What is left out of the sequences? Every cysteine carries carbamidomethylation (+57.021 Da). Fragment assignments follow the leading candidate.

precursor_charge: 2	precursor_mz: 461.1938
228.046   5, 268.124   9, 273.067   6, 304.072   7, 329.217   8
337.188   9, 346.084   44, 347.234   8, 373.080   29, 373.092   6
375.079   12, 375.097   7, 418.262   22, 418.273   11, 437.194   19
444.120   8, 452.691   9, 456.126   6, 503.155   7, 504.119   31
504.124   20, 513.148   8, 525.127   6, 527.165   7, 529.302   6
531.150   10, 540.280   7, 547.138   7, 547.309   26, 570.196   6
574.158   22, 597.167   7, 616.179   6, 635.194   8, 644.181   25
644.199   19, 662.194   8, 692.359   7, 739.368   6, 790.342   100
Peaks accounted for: y3-18 (329.217) | y3 (347.234) | int. Y(+79.97)E (373.080) | b2 (375.079) | y4 (418.262) | int. Y(+79.97)EA (444.120) | b3 (504.119) | y5-18 (529.302) | int. Y(+79.97)EAS (531.150) | y5 (547.309) | b5-18 (644.181) | b5 (662.194) | y6 (790.342)
Hits:
1) MY(+79.97)EASIK (high)
Monoisotopic mass: 920.3715 Da | Explained intensity: 51% | Cleavages seen: 5 of 6 | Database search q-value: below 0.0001 | Taxon: Homo sapiens

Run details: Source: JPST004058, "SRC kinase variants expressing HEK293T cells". The sample under study is from Homo sapiens. Sample details: strain: HEK293T; material: cell lysate; extract: TiO2 phosphopeptide enrichment. Proteins were subjected to digestion with trypsin.